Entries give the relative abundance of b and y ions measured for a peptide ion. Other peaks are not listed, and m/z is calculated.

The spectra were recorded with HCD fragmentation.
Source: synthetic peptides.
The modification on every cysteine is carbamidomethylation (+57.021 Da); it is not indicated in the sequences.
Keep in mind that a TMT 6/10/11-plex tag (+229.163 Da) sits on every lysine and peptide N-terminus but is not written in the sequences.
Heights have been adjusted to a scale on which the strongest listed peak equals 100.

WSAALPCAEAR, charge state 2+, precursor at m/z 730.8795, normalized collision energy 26
175.119=29 y(1)
246.156=57 y(2)
416.250=43 b(1)
503.282=24 b(2)
574.319=20 b(3)
645.356=39 b(4)
703.319=48 y(6)
758.440=100 b(5)
816.403=13 y(7)
887.440=22 y(8)
958.477=24 y(9)
1015.523=9 b(7)
1045.510=68 y(10)
1215.603=36 b(9)
1286.640=15 b(10)

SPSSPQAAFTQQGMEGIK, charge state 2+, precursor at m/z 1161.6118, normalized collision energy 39
317.202=77 b(1)
376.276=100 y(1)
489.360=16 y(2)
501.287=24 b(3)
546.381=65 y(3)
588.319=53 b(4)
675.424=26 y(4)
806.464=15 y(5)
813.430=30 b(6)
863.486=46 y(6)
884.468=31 b(7)
955.505=31 b(8)
991.544=21 y(7)
1102.573=20 b(9)
1119.603=11 y(8)
1203.621=8 b(10)
1220.651=19 y(9)
1331.679=6 b(11)
1367.719=22 y(10)
1438.756=10 y(11)
1509.793=8 y(12)

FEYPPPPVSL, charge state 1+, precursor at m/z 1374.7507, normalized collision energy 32
219.134=1 y(2)
377.239=16 b(1)
415.255=9 y(4)
506.281=61 b(2)
512.308=74 y(5)
609.361=56 y(6)
669.345=73 b(3)
706.413=100 y(7)
766.397=57 b(4)
863.450=7 b(5)
869.477=2 y(8)
960.503=1 b(6)
1156.624=1 b(8)
1243.656=1 b(9)

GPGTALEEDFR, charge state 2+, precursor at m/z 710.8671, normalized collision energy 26
175.119=5 y(1)
287.192=7 b(1)
322.187=100 y(2)
437.214=5 y(3)
441.266=1 b(3)
542.314=3 b(4)
566.257=5 y(4)
613.351=4 b(5)
726.435=5 b(6)
808.384=1 y(6)
855.477=8 b(7)
879.421=2 y(7)
980.468=1 y(8)
984.520=6 b(8)
1099.547=87 b(9)
1134.543=6 y(10)
1246.615=4 b(10)

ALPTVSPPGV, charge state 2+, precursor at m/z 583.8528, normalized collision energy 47
118.086=1 y(1)
175.108=4 y(2)
272.160=80 y(3)
301.207=97 b(1)
369.213=46 y(4)
414.291=100 b(2)
511.344=6 b(3)
612.392=34 b(4)
711.460=5 b(5)
798.492=2 b(6)

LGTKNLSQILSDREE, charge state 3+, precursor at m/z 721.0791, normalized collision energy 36
148.060=11 y(1)
343.254=33 b(1)
400.276=8 b(2)
429.794=14 b(4)(2+)
433.204=83 y(3)
486.816=52 b(5)(2+)
501.323=6 b(3)
543.358=43 b(6)(2+)
586.874=50 b(7)(2+)
635.263=22 y(5)
650.903=100 b(8)(2+)
707.445=75 b(9)(2+)
748.347=35 y(6)
763.987=36 b(10)(2+)
807.503=10 b(11)(2+)
830.957=10 y(12)(2+)
861.431=20 y(7)
865.017=34 b(12)(2+)
909.992=36 y(14)(2+)
989.490=10 y(8)
1076.522=18 y(9)

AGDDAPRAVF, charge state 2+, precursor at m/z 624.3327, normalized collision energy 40
166.086=8 y(1)
265.155=4 y(2)
301.207=19 b(1)
358.229=10 b(2)
456.740=31 b(7)(2+)
473.256=57 b(3)
492.259=9 b(8)(2+)
541.793=6 b(9)(2+)
588.283=95 b(4)
589.346=12 y(5)
659.320=58 b(5)
660.383=100 y(6)
756.373=4 b(6)
775.410=45 y(7)
890.437=4 y(8)
947.458=10 y(9)

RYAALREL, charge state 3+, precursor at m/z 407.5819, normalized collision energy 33
132.102=81 y(1)
193.639=54 b(1)(2+)
275.171=9 b(2)(2+)
310.690=13 b(3)(2+)
346.208=47 b(4)(2+)
386.271=7 b(1)
402.750=54 b(5)(2+)
417.246=53 y(3)
480.801=6 b(6)(2+)
530.330=81 y(4)
601.367=100 y(5)
672.404=41 y(6)
835.467=21 y(7)

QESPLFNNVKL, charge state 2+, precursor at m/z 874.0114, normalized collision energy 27
358.229=34 b(1)
487.271=70 b(2)
489.360=50 y(2)
574.303=72 b(3)
588.428=11 y(3)
702.471=10 y(4)
784.440=17 b(5)
808.464=100 b(10)(2+)
816.514=15 y(5)
931.509=18 b(6)
963.582=16 y(6)
1045.552=11 b(7)
1159.594=8 b(8)
1173.719=43 y(8)
1258.663=19 b(9)
1260.751=30 y(9)
1389.794=15 y(10)

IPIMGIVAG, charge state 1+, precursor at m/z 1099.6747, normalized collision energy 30
343.254=100 b(1)
440.307=9 b(2)
553.391=31 b(3)
684.432=26 b(4)
741.453=36 b(5)
757.428=20 y(8)
854.537=51 b(6)
953.606=33 b(7)
1024.643=16 b(8)

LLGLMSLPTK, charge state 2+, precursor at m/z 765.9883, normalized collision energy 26
343.254=33 b(1)
456.338=33 b(2)
574.376=100 y(3)
626.444=33 b(4)
774.492=33 y(5)
957.600=67 b(7)
1075.638=33 y(8)